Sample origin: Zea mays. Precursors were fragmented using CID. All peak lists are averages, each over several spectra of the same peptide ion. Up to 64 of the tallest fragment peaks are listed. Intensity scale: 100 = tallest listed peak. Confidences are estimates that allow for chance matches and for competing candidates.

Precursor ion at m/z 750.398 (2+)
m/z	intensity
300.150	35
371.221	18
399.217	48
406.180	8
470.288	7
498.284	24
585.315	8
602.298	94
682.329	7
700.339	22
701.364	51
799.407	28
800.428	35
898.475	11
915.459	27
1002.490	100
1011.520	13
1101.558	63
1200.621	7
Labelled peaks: y3 +AC[+57.0215]R at 406.180, y5 +PV at 602.298, y6 +V at 701.364, y7 +V at 800.428, y8 +D at 915.459, y9 +S at 1002.490, y10 +V at 1101.558, y11 +V at 1200.621, b3 +ADL at 300.150, b4 +V at 399.217, b5 +V at 498.284, b6 +S at 585.315, b7 +D at 700.339, b8 +V at 799.407, b9 +V at 898.475, b7-H2O at 682.329, a4 at 371.221, a5 at 470.288
Match: ADLVVSDVVPVAC[+57.0215]R
Certainty: 99%
Mods: carbamidomethylation on C13; Theoretical neutral mass: 1498.7814 Da; Explained intensity: 98%; Bonds covered: 8 of 13; Order taken from the database: A1-L3, P10-V11, A12-R14